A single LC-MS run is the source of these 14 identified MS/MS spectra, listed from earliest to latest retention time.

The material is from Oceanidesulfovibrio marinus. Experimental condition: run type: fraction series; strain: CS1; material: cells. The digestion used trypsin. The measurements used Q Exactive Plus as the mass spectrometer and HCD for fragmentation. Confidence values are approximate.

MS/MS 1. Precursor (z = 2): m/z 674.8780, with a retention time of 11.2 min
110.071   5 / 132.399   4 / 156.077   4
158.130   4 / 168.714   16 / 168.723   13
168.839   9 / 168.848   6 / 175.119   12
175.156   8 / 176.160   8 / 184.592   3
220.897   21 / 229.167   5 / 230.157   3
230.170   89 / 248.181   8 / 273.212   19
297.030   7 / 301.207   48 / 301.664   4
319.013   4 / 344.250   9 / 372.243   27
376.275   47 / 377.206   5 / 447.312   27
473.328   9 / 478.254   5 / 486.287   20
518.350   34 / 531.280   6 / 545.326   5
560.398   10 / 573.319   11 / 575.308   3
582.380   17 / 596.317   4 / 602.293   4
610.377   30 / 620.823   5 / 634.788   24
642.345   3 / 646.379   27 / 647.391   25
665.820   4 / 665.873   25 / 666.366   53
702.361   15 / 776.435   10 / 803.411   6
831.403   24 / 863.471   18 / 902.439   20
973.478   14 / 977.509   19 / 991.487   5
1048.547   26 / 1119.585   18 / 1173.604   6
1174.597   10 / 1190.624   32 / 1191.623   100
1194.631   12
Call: [+229.1629]-AANSEEAAK[+229.1629] [very strong]
Ion assignments:
230.170,whole tag
666.366,precursor-NH3++
301.207,b1
376.275,y1
518.350,y3
372.243,b2
447.312,y2
1048.547,y8
665.873,precursor-H2O++
647.391,y4
831.403,b6
902.439,b7
486.287,b3
273.212,a1
977.509,y7
863.471,y6
702.361,b5
973.478,b8
573.319,b4
776.435,y5
344.250,a2
803.411,a6
545.326,a4

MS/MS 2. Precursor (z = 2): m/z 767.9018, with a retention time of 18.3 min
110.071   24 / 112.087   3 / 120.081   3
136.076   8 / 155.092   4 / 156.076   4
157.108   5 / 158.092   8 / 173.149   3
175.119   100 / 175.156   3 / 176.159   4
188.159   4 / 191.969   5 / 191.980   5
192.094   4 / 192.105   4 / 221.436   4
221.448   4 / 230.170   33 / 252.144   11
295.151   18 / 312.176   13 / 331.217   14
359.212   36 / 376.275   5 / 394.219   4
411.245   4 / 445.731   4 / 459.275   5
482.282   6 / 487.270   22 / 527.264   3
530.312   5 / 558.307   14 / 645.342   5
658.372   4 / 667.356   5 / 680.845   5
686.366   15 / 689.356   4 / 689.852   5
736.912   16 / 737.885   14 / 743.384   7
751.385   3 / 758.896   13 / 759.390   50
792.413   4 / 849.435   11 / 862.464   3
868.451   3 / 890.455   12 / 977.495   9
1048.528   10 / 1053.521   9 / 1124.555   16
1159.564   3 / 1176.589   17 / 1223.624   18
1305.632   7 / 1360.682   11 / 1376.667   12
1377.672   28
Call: [+229.1629]-EQAQGFYAVHR [very strong]
Ion assignments:
175.119,y1
759.390,precursor-NH3++
359.212,b1
230.170,whole tag
110.071,immonium H
487.270,b2
1223.624,b9
295.151,y2-NH3
1176.589,y10
1124.555,b8
686.366,b4
331.217,a1
558.307,b3
758.896,precursor-H2O++
312.176,y2
890.455,b6
849.435,y7
1360.682,b10
1048.528,y9
977.495,y8
1053.521,b7
158.092,y1-NH3
136.076,immonium Y
743.384,b5
482.282,y4
645.342,y5
459.275,a2
530.312,a3
680.845,b10++
157.108,y1-H2O
411.245,y3
394.219,y3-NH3
658.372,a4
792.413,y6
112.087,immonium R-NH3
1159.564,y10-NH3
120.081,immonium F
862.464,a6

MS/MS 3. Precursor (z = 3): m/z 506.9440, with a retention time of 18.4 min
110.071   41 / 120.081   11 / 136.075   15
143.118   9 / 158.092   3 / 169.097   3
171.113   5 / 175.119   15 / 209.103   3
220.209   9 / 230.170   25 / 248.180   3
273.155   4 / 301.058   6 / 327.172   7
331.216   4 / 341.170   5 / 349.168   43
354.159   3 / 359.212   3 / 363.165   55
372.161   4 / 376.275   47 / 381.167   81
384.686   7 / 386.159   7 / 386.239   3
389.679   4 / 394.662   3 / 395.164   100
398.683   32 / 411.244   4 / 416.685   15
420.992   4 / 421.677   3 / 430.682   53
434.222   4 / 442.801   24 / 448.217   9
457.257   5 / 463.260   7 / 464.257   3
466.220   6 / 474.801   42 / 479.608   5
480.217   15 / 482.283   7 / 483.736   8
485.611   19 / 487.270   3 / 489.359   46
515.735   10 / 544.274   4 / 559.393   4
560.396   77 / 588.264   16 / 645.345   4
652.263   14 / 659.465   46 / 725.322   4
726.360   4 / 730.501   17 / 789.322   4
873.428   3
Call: [+229.1629]-M[+15.9949]C[+57.0215]DHAVALK[+229.1629] [very strong]
Ion assignments:
395.164,b4++
560.396,y3
430.682,b5++
376.275,y1
659.465,y4
489.359,y2
110.071,immonium H
230.170,whole tag
485.611,precursor-CH4SO+++
730.501,y5
588.264,b3-CH4SO
480.217,b6++
652.263,b3
515.735,b7++
143.118,internal-AV-CO
386.159,b4-H2O++
171.113,internal-AV
725.322,b4-CH4SO
789.322,b4
209.103,internal-HA
421.677,b5-H2O++

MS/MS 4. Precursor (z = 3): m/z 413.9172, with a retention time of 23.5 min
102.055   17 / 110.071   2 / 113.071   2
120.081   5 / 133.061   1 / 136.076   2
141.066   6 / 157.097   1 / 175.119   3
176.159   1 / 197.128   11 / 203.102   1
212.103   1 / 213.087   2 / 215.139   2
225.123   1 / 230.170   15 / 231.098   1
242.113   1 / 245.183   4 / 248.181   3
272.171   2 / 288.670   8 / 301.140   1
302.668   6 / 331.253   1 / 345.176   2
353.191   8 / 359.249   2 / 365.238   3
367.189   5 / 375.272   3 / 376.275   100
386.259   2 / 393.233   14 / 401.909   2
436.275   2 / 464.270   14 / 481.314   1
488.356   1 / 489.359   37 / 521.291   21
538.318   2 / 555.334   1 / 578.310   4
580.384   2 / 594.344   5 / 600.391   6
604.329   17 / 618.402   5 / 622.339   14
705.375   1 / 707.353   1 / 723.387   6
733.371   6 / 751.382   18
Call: [+229.1629]-YAGTEIK[+229.1629] [very strong]
Ion assignments:
376.275,y1
489.359,y2
521.291,b3
751.382,b5
604.329,b4-H2O
102.055,immonium E
230.170,whole tag
464.270,b2
622.339,b4
393.233,b1
733.371,b5-H2O
723.387,a5
600.391,y3-H2O
618.402,y3
594.344,a4
245.183,y2++
365.238,a1
436.275,a2
359.249,y1-NH3
213.087,internal-TE-H2O
136.076,immonium Y
231.098,internal-TE
203.102,internal-TE-CO

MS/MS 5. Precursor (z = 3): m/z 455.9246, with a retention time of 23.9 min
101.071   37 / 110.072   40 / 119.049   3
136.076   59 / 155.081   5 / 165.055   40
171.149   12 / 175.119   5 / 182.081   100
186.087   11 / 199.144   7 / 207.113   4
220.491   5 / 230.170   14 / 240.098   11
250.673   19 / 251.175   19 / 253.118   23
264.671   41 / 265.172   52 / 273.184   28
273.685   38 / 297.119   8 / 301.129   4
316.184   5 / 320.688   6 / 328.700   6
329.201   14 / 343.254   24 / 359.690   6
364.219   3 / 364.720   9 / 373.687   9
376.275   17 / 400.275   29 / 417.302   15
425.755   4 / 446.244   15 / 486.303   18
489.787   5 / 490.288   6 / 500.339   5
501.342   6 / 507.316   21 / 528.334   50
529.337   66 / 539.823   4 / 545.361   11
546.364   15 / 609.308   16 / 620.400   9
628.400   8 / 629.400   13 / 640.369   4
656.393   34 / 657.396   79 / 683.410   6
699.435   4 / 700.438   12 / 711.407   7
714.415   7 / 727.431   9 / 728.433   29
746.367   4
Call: [+229.1629]-TDYHIMK[+229.1629] [very strong]
Ion assignments:
136.076,immonium Y
110.072,immonium H
507.316,y2
376.275,y1
609.308,b3
446.244,b2
230.170,whole tag
620.400,y3
373.687,b4++
490.288,y2-NH3
746.367,b4

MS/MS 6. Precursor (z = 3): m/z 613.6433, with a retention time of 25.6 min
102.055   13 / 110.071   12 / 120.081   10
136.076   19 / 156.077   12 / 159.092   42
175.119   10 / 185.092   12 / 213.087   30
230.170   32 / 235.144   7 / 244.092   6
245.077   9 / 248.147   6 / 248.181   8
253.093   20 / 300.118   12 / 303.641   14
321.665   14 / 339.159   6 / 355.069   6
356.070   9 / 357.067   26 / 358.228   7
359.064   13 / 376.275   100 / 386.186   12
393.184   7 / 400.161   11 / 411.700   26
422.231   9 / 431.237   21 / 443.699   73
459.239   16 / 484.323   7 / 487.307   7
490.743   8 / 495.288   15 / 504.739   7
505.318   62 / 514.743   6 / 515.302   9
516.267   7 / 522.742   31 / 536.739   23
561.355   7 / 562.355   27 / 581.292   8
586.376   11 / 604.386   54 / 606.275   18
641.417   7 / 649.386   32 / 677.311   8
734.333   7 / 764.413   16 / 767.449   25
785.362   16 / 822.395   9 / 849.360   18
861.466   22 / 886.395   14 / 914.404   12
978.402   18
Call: [+229.1629]-QHM[+15.9949]EDWYVEK[+229.1629] [very strong]
Ion assignments:
376.275,y1
443.699,b5++
505.318,y2
604.386,y3
159.092,immonium W
230.170,whole tag
767.449,y4
536.739,b6++
136.076,immonium Y
495.288,b2
886.395,b5
321.665,b3++
102.055,immonium E
386.186,b4++
110.071,immonium H
586.376,y3-H2O
245.077,internal-ED
822.395,b5-CH4SO
487.307,y2-H2O
358.228,b1
248.147,b2++
Probably co-isolated: [+229.1629]-NDM[+15.9949]AGDEPDSWK[+229.1629], charge 3, m/z 613.63; its peaks: b2 459.239, y2 562.355, b3 606.275, y3 649.386, b4 677.311, b5 734.333, y4 764.413, b6 849.360, y5 861.466, b7 978.402

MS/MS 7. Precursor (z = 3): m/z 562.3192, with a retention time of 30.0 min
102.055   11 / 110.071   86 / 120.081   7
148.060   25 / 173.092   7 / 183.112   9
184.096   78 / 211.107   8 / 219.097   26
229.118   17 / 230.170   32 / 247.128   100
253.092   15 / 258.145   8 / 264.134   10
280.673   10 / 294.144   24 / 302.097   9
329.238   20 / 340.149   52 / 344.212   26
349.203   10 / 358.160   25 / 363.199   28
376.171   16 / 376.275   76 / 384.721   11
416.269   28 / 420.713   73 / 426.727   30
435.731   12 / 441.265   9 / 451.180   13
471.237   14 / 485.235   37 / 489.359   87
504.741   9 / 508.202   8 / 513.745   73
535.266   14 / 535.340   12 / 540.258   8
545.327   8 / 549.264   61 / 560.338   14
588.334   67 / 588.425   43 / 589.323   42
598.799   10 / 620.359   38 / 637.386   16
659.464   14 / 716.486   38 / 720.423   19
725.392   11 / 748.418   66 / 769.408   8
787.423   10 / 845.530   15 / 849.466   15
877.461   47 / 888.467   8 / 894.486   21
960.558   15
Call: [+229.1629]-NPFHDEGAVIK[+229.1629] [very strong]
Ion assignments:
489.359,y2
110.071,immonium H
376.275,y1
420.713,b5++
513.745,b7++
588.334,b3
549.264,b8++
588.425,y3
716.486,y5
485.235,b6++
230.170,whole tag
363.199,b4++
344.212,b1
253.092,internal-HD
845.530,y6
960.558,y7
560.338,a3
659.464,y4
725.392,b4
102.055,immonium E
598.799,b9++
441.265,b2
302.097,internal-DEG
504.741,b7-H2O++
540.258,b8-H2O++
120.081,immonium F

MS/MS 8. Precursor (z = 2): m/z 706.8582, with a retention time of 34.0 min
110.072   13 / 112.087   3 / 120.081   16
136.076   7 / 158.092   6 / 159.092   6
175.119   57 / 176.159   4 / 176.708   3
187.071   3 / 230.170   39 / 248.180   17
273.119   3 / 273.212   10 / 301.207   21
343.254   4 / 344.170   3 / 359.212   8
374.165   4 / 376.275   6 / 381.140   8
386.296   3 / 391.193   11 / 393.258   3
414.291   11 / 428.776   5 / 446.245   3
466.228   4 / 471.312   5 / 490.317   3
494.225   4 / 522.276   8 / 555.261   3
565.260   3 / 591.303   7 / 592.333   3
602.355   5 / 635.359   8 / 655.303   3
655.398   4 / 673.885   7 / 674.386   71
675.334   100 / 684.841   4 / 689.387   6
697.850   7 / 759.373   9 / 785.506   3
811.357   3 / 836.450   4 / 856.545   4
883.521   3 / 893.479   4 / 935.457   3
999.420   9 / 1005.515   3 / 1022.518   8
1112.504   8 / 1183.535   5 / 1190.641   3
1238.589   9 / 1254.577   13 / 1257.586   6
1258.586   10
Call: [+229.1629]-ALGMSFGETDR [very strong]
Ion assignments:
175.119,y1
230.170,whole tag
301.207,b1
120.081,immonium F
414.291,b2
391.193,y3
273.212,a1
999.420,y9
1238.589,b10
1112.504,y10
1022.518,b8
697.850,precursor-H2O++
158.092,y1-NH3
689.387,b5
602.355,b4
471.312,b3
836.450,b6
374.165,y3-NH3
893.479,b7
112.087,immonium R-NH3
811.357,y7
386.296,a2
273.119,y2-NH3

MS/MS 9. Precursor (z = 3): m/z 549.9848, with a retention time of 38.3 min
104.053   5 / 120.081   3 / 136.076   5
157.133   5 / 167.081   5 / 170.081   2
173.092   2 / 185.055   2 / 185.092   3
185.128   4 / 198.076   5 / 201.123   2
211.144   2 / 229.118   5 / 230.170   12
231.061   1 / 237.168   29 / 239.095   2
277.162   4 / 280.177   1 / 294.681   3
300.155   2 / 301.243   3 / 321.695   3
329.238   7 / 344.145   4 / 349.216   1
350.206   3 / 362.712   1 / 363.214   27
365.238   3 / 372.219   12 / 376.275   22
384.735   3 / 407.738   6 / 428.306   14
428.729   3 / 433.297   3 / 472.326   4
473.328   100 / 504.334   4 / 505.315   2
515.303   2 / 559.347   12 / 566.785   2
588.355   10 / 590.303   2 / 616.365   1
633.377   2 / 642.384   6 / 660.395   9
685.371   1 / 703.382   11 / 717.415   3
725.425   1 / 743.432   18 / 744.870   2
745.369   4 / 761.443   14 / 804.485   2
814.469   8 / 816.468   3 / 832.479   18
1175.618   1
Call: [+229.1629]-VVMTTALDDPK[+229.1629] [very strong]
Ion assignments:
473.328,y2
237.168,y2++
376.275,y1
832.479,b6
743.432,b5-H2O
761.443,b5
428.306,b2
559.347,b3
230.170,whole tag
703.382,y4
588.355,y3
660.395,b4
814.469,b6-H2O
329.238,b1
642.384,b4-H2O
157.133,internal-AL-CO
229.118,internal-LD
104.053,immonium M
344.145,internal-LDD
185.128,internal-AL
816.468,y5
301.243,a1
294.681,y3++
300.155,internal-ALD
201.123,internal-LD-CO
173.092,internal-TA
804.485,a6
685.371,y4-H2O
1175.618,b9
231.061,internal-DD

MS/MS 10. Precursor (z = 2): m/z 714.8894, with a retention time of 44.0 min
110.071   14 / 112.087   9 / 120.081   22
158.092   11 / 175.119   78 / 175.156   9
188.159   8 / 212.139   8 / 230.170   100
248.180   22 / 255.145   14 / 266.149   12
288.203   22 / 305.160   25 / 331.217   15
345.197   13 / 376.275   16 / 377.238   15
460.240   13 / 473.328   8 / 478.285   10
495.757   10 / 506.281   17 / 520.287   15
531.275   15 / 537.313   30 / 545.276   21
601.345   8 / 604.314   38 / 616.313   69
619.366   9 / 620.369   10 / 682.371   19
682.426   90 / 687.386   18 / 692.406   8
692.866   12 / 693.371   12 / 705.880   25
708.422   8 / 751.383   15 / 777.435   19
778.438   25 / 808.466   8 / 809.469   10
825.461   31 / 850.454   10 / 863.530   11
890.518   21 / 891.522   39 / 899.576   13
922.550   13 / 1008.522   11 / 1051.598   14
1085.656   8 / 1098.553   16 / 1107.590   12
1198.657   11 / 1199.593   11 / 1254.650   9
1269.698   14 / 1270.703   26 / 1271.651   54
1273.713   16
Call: [+229.1629]-TTGDFVSAVFR [very strong]
Ion assignments:
230.170,whole tag
175.119,y1
604.314,b4
825.461,y7
705.880,precursor-H2O++
305.160,y2-NH3
120.081,immonium F
1098.553,y10
751.383,b5
331.217,b1
1107.590,b9
158.092,y1-NH3
1008.522,b8
850.454,b6
1254.650,b10
112.087,immonium R-NH3

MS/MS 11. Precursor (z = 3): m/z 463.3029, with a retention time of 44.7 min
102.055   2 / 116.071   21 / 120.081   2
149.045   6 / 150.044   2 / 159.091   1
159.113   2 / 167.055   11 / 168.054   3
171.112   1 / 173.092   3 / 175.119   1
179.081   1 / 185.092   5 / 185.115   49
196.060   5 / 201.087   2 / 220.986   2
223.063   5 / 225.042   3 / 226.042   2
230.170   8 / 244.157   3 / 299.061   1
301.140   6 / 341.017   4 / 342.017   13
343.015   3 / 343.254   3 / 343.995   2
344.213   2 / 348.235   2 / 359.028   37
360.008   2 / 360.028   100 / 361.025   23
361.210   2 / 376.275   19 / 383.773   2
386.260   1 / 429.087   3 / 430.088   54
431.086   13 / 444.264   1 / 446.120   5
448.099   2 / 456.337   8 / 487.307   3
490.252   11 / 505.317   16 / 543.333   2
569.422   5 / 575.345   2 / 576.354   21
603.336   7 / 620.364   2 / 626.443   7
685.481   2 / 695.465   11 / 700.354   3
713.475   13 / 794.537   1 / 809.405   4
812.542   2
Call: [+229.1629]-LLLGSVAEK[+229.1629] [very strong]
Ion assignments:
576.354,y3
376.275,y1
505.317,y2
713.475,b5
695.465,b5-H2O
456.337,b2
230.170,whole tag
626.443,b4
569.422,b3
343.254,b1
244.157,y2-H2O++
487.307,y2-H2O
685.481,a5
812.542,b6
102.055,immonium E
794.537,b6-H2O

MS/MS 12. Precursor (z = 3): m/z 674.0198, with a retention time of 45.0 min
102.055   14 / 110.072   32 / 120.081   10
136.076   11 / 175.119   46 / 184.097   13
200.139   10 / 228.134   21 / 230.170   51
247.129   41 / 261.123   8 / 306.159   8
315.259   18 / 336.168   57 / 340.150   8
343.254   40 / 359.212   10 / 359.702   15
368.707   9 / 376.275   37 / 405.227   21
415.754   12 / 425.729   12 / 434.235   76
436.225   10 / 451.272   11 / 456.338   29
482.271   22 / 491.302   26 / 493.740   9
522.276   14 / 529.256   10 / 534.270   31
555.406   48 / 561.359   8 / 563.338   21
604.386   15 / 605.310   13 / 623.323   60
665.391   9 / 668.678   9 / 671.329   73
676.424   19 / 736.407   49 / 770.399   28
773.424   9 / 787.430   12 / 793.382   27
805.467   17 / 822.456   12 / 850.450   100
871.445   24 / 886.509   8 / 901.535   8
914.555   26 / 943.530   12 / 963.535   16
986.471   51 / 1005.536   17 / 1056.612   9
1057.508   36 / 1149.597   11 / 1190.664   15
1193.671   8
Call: [+229.1629]-EYTLNLADTVHEVMR [very strong]
Ion assignments:
850.450,b5
671.329,y5
623.323,b3
336.168,y5++
986.471,y8
230.170,whole tag
736.407,b4
175.119,y1
1057.508,y9
110.072,immonium H
534.270,y4
770.399,y6
871.445,y7
228.134,internal-LN
405.227,y3
963.535,b6
102.055,immonium E
522.276,b2
605.310,b3-H2O
136.076,immonium Y
1149.597,b8
200.139,internal-LN-CO
529.256,y9++
436.225,y7++
359.212,b1
493.740,y8++
306.159,y2
Probably co-isolated: [+229.1629]-IYGIEEGNDGNQIIQAM[+15.9949]IDK[+229.1629], charge 4, m/z 674.61; its peaks: y1 376.275, y2 491.302, b3 563.338, y3 604.386, b4 676.424, b5 805.467, y5 822.456

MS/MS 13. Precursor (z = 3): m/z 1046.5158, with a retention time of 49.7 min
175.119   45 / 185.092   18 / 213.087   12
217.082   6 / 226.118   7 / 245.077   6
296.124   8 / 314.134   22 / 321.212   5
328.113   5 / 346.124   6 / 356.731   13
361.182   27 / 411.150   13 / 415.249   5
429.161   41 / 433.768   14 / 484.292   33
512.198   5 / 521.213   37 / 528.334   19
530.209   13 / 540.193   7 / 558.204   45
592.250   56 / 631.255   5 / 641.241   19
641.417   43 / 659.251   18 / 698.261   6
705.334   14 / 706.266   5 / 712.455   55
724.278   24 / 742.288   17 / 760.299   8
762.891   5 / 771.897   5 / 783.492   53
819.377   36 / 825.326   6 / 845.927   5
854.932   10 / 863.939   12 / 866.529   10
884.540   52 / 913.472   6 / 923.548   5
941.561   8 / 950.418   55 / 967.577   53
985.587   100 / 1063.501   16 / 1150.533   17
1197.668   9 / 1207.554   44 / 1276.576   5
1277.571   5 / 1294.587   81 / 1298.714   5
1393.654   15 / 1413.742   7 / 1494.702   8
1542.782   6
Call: [+229.1629]-ANLLAATTPDTDETTVSGSIMNIAC[+57.0215]GER [very strong]
Ion assignments:
985.587,b8
1294.587,y12
592.250,y5
950.418,y8
712.455,b5
967.577,b8-H2O
783.492,b6
884.540,b7
175.119,y1
558.204,internal-PDTDE
1207.554,y11
641.417,b4
429.161,internal-PDTD
521.213,y4
819.377,y7
361.182,y3
314.134,internal-TPD
528.334,b3
659.251,internal-PDTDET
185.092,internal-PD-CO
1150.533,y10
1063.501,y9
1393.654,y13
705.334,y6
213.087,internal-PD
866.529,b7-H2O
1197.668,b10
1494.702,y14
296.124,internal-TPD-H2O
1413.742,b12
1542.782,b13
245.077,internal-DE
217.082,internal-DT
346.124,internal-TDE
1277.571,y12-NH3
415.249,b2
1276.576,y12-H2O
1298.714,b11
328.113,internal-TDE-H2O

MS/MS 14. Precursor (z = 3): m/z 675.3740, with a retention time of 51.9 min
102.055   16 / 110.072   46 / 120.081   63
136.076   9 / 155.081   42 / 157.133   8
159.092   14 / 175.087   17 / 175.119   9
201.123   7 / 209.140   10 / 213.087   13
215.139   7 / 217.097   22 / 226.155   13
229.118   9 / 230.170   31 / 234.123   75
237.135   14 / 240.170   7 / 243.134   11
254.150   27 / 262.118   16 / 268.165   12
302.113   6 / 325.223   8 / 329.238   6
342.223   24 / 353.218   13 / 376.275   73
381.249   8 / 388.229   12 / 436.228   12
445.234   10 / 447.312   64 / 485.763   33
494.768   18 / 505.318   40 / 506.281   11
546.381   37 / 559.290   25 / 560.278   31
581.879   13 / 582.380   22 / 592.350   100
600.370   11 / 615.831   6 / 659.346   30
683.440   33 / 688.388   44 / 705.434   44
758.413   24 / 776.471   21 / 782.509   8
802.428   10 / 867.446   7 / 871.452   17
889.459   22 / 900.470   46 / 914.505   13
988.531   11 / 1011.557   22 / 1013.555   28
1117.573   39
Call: [+229.1629]-VMLDPDLPGVVVGDNVR [very strong]
Ion assignments:
900.470,b6
688.388,b4
230.170,whole tag
560.278,y5
659.346,y6
1013.555,b7
758.413,y7
1011.557,y10
914.505,y9
388.229,y3
506.281,y10++
175.119,y1
329.238,b1